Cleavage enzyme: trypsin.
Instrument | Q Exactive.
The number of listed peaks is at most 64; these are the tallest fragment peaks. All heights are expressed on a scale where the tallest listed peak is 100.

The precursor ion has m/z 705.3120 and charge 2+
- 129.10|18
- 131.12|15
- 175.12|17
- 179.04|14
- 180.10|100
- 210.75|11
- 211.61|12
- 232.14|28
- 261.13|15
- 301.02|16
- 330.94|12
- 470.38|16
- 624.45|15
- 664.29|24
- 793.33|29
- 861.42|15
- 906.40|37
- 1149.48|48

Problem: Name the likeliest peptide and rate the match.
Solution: LM[+15.9949]NEIESETDGR
Match probability: 0.99
Runners-up: -

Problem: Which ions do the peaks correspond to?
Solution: 175.12 (y1+), 232.14 (y2+), 664.29 (y6+), 793.33 (y7+), 906.40 (y8+), 1149.48 (y10+), 261.13 (b2+)